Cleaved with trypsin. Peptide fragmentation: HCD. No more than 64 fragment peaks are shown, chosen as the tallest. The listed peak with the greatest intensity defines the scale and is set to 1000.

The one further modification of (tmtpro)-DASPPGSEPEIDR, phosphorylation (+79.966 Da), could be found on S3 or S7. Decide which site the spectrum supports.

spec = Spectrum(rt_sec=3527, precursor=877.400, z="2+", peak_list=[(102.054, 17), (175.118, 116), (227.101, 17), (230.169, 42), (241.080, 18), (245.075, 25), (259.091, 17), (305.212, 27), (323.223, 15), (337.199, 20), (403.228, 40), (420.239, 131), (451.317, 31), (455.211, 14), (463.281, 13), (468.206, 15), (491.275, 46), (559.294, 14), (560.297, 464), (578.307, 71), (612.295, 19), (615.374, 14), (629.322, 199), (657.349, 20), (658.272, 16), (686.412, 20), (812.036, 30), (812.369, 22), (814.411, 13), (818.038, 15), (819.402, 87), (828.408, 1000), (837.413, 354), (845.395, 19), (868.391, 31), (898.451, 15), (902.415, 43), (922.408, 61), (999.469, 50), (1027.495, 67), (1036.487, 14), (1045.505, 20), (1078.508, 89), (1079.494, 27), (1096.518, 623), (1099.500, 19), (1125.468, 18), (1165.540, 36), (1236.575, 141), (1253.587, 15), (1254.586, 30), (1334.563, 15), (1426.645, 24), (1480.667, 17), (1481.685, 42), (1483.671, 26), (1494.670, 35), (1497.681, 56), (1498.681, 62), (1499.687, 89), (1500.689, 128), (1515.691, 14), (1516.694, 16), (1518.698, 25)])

Looking at y8+ at 902.415, y9+ at 999.469 and y10+ at 1096.518, the match is with S3, not with S7. Answer: S3 ((tmtpro)-DAS(ph)PPGSEPEIDR).

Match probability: 0.99
Fragment ions: {"828.408": "precursor-H3PO4++", "1096.518": "y10+", "560.297": "b3-H3PO4+", "629.322": "y5+", "1236.575": "y12-H3PO4+", "420.239": "b1+", "175.118": "y1+", "1078.508": "y10-H2O+", "1027.495": "b8-H3PO4+", "999.469": "y9+", "491.275": "b2+", "902.415": "y8+", "403.228": "y3+", "1165.540": "y11-H3PO4+", "868.391": "precursor-H2O++", "1079.494": "y10-NH3+", "305.212": "cleaved tag", "657.349": "b4-H3PO4+", "612.295": "y5-NH3+", "845.395": "y7+", "1125.468": "b8+", "102.054": "Imm-E", "227.101": "int EP", "658.272": "b3+", "468.206": "int PPGSE", "1334.563": "y12+", "898.451": "b7-H3PO4+", "1253.587": "b10-H3PO4+", "455.211": "int PEID", "463.281": "a2+"}